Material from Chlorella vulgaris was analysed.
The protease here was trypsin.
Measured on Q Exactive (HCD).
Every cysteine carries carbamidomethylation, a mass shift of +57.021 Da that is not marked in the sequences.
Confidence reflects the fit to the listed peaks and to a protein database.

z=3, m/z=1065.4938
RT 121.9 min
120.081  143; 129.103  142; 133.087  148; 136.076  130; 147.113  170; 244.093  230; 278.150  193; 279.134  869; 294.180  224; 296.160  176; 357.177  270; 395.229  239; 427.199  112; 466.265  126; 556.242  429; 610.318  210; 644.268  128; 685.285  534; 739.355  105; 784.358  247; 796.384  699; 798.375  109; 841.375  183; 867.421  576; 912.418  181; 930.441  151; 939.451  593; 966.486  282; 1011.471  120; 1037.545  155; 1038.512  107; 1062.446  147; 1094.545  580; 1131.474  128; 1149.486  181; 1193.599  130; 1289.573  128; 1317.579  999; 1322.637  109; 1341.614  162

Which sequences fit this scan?
IPDGTCPSSFSPAPPTMEEVGAVAGEGSATFK [very strong]

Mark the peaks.
120.081 is immonium F, 129.103 is y(1)-H2O, 147.113 is y(1), 244.093 is int(GEG), 278.150 is int(PPT-H2O), 294.180 is y(2), 296.160 is int(PPT), 357.177 is int(EVGA), 395.229 is y(3), 427.199 is int(PPTM), 466.265 is y(4), 556.242 is int(PPTME), 610.318 is y(6), 644.268 is b(6), 685.285 is int(PPTMEE), 739.355 is y(7), 796.384 is y(8), 867.421 is y(9), 930.441 is y(19)-H2O++, 939.451 is y(19)++, 966.486 is y(10), 1062.446 is b(10), 1094.545 is y(12), 1131.474 is b(11)-H2O, 1149.486 is b(11), 1193.599 is y(13), 1289.573 is a(13), 1317.579 is b(13), 1322.637 is y(14)

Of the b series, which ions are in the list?
b6, b10, b11 and b13.